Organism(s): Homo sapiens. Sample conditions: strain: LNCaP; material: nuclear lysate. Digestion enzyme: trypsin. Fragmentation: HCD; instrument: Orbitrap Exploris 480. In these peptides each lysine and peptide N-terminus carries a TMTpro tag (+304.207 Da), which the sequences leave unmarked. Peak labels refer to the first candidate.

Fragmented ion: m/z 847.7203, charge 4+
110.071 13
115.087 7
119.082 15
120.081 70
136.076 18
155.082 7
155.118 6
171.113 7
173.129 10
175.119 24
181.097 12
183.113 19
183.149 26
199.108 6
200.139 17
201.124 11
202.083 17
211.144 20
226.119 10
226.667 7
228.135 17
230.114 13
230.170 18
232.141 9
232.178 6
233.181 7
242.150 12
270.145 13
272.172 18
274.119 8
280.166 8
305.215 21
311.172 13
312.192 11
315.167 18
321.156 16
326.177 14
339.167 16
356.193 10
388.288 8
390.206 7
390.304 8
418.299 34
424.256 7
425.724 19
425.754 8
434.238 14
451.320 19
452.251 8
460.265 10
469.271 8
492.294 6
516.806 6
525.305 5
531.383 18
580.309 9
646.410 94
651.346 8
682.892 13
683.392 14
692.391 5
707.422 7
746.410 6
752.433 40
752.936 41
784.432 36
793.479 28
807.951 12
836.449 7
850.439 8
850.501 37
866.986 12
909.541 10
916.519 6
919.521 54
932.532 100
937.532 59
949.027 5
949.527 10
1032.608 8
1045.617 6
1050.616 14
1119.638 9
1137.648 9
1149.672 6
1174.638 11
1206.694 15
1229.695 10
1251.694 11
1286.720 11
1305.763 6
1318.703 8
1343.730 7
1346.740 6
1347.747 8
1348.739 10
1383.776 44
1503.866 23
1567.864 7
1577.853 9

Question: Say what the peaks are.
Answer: b3 646.41; Imm-F 120.08; b6 937.53; b6-H2O 919.52; y11-CH4SO²⁺ iso1 752.94; y11-CH4SO²⁺ 752.43; b5 850.50; y11²⁺ 784.43; b1 418.30; b4 793.48; y1 175.12; y11-CH4SO 1503.87; intact tag 305.22; int LSN 315.17; y2 272.17; b2 531.38; y8-CH4SO 1206.69; b7 1050.62; b9 1251.69; y3-NH3 356.19; a6 909.54; b10-NH3 iso1 1348.74; b8 1137.65; b8-H2O 1119.64; a1 390.30; b7-H2O 1032.61; b10-NH3 1347.75; y11 1567.86; y9-CH4SO 1305.76; y7-CH4SO 1149.67; y6-NH3²⁺ 525.31

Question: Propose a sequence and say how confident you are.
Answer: LLDFGSLSNLQVTQPTVGM(+15.99)NFKTPR, 99%

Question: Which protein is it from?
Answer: Small ribosomal subunit protein eS17 (RPS17, P08708), residues 108 to 132.

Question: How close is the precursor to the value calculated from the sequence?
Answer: Expected m/z 847.7202; deviation +0.1 ppm.